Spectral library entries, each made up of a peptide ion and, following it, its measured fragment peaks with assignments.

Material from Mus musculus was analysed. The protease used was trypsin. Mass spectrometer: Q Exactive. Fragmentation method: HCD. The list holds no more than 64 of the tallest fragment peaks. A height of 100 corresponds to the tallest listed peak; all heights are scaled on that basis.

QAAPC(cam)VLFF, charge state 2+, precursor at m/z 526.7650
BEGIN PEAKS
357.1581|100 (int. PC(cam)V)
313.1541|74 (y2)
166.0860|65 (y1)
258.0903|61
627.2907|57 (b6)
470.2410|26 (int. PC(cam)VL)
633.8466|22
609.2823|20 (b6-H2O)
233.1642|17
266.1492|16
329.1639|15
599.3029|15
200.1026|14 (b2)
271.1398|13 (b3)
740.3768|13 (b7)
437.2148|12
510.2128|12 (b5-H2O)
275.1172|12
173.1276|12
722.3627|11 (b7-H2O)
183.1486|11
519.2532|11
511.1990|10 (b5-NH3)
368.1939|10 (b4)
175.1189|10
230.0952|10
261.1587|9
712.3831|8 (a7)
329.1278|8 (int. APC(cam))
723.3488|8 (b7-NH3)
598.3043|8
610.2760|8
385.2216|8
581.2869|8
313.1874|8
428.1948|8 (int. APC(cam)V)
733.9065|8
357.2021|8
536.2834|8
201.1228|8
669.3344|6
541.2885|6
612.3163|6
167.0804|6
1039.5284|6
556.2593|6
211.1441|6
177.8394|5
183.1125|5
499.2333|5
182.0933|5 (b2-H2O)
362.1007|5
492.7908|5
232.1133|5
361.9078|5
712.2534|5
362.3151|5
219.0219|5
363.5099|5
442.2494|5
582.2828|5
690.3958|4
219.5893|4
611.2657|4
END PEAKS
ID confidence: 99%

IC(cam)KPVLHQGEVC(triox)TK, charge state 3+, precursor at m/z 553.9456
BEGIN PEAKS
248.1605|100 (y2)
147.1129|88 (y1)
130.0865|53 (y1-NH3)
631.3403|44 (b11++)
274.1220|40 (b2)
581.8058|38 (b10++)
860.4648|28
399.1541|27 (y3)
289.1332|23 (int. C(cam)K)
131.1181|20
761.3945|17
617.3444|16
652.8627|16
988.5544|14
716.3595|14
230.1502|13 (y2-H2O)
257.0952|12
574.8024|12
415.2310|11
246.1273|10 (a2)
666.3541|9
929.4886|9
665.8518|9
282.1443|9
271.1219|8
575.3163|8
525.2654|8
707.3750|8
520.9531|7
644.3533|7
136.0761|7
567.8077|7
889.4913|6
488.7741|6 (b8++)
272.1040|6
402.2163|6 (b3)
494.7814|6
848.4846|6 (b7)
908.4501|6
498.2237|5 (y4)
609.3146|5
447.2726|5 (int. PVLH)
1012.5181|5
694.3599|5 (y12++ isotope)
579.8190|5
674.3018|5
1148.5857|5
903.5095|4
622.3351|4 (b11-H2O++)
526.6230|4
705.3250|4
643.8659|4
629.8122|4 (y11++)
733.3931|4
773.8721|4 (y13++)
133.0428|4 (immonium C(cam))
1258.6146|4 (y11)
664.3389|4
544.7665|4
1057.5814|4
438.3098|4 (int. KPVL)
445.2491|3
551.2572|3
693.8578|3 (y12++)
END PEAKS
ID confidence: 85%

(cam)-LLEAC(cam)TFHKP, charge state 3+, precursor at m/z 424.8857
BEGIN PEAKS
143.1182|100 (a1)
416.2623|33
266.1616|23
215.1389|20
256.2026|20 (a2)
345.2255|19
618.3257|18
246.1565|17
244.1659|16 (y2)
243.1346|16
203.1030|15
745.3463|15 (b6)
175.1190|15
482.3089|11
136.0759|11
204.1341|11
147.1134|11
639.3483|11
860.4126|9 (y7)
319.1611|9
674.3129|9
285.1347|7
486.2247|7 (y8-H2O++)
272.1741|7
514.2773|7 (int. TFHK)
211.1799|7
386.1836|6 (y6-H2O++)
130.0863|6
874.3926|6
381.2256|6 (y3)
430.7103|6 (y7++)
231.0971|6
159.0917|5
173.0926|5
395.1914|5 (y6++)
789.3703|5 (y6)
752.4363|5
643.3942|5
413.2323|5 (b3)
155.1176|5
432.2437|5
623.3306|5
140.0705|5
528.2924|5 (y4)
515.3329|5
183.0765|5
678.3948|4
155.0813|4
343.1080|4
133.0431|4 (immonium C(cam))
255.1463|4
629.3427|4 (y5)
197.1290|4
856.3738|4
248.1518|4
171.1126|4 (b1)
229.1306|3
225.0987|3
617.2499|3
143.1067|3
278.1534|3
249.1593|3
417.2606|3
747.3716|3
END PEAKS
ID confidence: 85%